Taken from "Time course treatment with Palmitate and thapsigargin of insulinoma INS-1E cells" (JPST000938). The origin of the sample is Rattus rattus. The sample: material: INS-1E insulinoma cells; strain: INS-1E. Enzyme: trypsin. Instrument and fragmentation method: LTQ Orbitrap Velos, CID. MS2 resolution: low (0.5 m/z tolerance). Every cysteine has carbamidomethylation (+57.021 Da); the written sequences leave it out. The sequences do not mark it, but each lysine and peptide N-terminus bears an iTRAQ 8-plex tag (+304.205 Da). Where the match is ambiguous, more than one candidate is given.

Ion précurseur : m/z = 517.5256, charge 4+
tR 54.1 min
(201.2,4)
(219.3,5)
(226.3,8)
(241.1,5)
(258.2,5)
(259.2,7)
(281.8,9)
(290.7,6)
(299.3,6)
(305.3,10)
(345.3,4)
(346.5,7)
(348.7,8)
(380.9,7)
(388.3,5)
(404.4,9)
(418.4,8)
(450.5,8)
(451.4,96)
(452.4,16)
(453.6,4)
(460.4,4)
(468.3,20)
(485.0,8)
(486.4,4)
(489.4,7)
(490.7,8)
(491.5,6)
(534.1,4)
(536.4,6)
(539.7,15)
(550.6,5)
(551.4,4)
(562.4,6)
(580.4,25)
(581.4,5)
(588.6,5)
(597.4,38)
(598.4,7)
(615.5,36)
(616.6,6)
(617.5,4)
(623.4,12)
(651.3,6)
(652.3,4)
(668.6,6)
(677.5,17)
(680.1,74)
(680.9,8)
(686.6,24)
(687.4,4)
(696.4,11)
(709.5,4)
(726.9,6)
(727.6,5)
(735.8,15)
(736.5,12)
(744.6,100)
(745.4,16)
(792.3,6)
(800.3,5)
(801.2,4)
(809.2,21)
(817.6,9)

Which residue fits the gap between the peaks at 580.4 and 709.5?
A residue mass of 129.0, that of glutamate (E), matches the observed gap of 129.1.

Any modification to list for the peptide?
No reportable modification.

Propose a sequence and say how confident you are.
YEVFRTEEEEK (0.99)

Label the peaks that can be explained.
y1 = 451.4; y1 isotope = 452.4; b1 = 468.3; y2-H2O = 562.4; y2 = 580.4; y2 isotope = 581.4; b2 = 597.4; b2 isotope = 598.4; b7 2+ = 615.5; y8-H2O 2+ = 677.5; b8 2+ = 680.1; y8 2+ = 686.6; b3 = 696.4; y3 = 709.5; b9 2+ = 744.6; b10 2+ = 809.2

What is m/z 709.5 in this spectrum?
Ion: y3. m/z: 709.5. Corresponds to the last 3 residues (EEK), charge 1+.